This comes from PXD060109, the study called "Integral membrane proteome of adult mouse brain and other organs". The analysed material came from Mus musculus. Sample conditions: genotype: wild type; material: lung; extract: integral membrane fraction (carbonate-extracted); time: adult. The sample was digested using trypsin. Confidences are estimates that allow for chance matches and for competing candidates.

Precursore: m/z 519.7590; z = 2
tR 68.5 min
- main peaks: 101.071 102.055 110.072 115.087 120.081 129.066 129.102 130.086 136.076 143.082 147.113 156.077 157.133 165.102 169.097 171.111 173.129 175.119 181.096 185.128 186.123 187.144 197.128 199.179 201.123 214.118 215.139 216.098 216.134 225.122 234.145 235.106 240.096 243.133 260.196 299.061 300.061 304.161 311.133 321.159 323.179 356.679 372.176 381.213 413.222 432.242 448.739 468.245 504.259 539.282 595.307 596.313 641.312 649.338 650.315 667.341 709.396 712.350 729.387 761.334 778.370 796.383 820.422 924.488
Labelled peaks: 147.11 (y1+); 234.15 (y2+); 381.21 (y3+); 468.25 (y4+); 539.28 (y5+); 667.34 (y6+); 796.38 (y7+); 243.13 (b2+); 372.18 (b3+); 129.10 (y1-H2O+); 130.09 (y1-NH3+); 216.13 (y2-H2O+); 650.32 (y6-NH3+); 778.37 (y7-H2O+); 225.12 (b2-H2O+); 102.06 (a1+); 215.14 (a2+); 235.11 (internal SF); 101.07 (imm(Q)); 120.08 (imm(F))
Plausible peptides:
#1 [+27.9949]-TIEQASFSK	strong
Modified residues: formylation on the N-terminus
Theoretical neutral mass: 1037.5029 Da
Mass error: +0.5 ppm
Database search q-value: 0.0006
Species: Mus musculus
Residues the ladder does not order: T1-I2